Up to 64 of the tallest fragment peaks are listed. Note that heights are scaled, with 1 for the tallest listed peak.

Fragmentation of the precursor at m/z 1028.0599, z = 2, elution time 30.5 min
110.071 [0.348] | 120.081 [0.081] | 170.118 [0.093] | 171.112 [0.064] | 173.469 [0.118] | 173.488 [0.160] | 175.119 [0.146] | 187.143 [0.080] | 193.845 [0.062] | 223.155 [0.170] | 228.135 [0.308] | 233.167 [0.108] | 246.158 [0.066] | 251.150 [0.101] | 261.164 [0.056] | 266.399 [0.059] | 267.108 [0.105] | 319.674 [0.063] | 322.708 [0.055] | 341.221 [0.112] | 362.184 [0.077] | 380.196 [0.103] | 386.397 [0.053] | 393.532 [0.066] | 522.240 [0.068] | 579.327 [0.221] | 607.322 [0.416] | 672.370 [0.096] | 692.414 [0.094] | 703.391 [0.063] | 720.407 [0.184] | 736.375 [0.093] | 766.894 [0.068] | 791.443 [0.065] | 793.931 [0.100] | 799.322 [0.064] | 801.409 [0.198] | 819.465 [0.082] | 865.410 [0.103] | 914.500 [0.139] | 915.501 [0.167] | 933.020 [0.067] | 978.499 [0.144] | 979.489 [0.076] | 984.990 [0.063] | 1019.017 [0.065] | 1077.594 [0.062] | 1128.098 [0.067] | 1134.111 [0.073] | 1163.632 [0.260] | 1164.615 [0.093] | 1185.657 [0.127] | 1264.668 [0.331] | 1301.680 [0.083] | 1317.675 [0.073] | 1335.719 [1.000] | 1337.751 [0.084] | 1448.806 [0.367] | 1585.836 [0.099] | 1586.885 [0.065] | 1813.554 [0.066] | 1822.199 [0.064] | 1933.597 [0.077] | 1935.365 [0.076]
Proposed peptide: LNLEHIATSSAVSK[+86.0368]ELTR (prob. 85%)
Formula: C88H151N25O31
Calculated monoisotopic mass: 2054.1008 Da
Bonds covered: 8 of 17
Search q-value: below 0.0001
Species: Mus musculus
Observed mass: 2054.105 Da
Explained peaks: 110.071 [imm. H], 171.112 [int AV], 175.119 [y1], 223.155 [int HI-CO], 228.135 [b2], 251.150 [int HI], 267.108 [int EH], 341.221 [b3], 362.184 [int LEH-H2O], 380.196 [int LEH], 579.327 [a5], 607.322 [b5], 692.414 [a6], 720.407 [b6], 791.443 [b7], 819.465 [y6], 914.500 [y16²⁺], 1163.632 [y10], 1264.668 [y11], 1335.719 [y12], 1448.806 [y13]

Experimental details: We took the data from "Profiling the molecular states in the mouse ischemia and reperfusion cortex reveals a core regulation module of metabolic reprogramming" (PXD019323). Source species: Mus musculus. The study examines how lactate accumulating during the ischemia stage of ischemic stroke affects brain injury through protein lysine lactylation. Label-free proteome and lactylproteome profiling compared mouse ischemic cortex from sham mice, mice after 6 h ischemia, and mice after 1.5 h ischemia plus 24 h reperfusion, with three replicates per group. For digestion, trypsin was used. Tandem mass spectra were obtained on Q Exactive Plus by means of HCD fragmentation.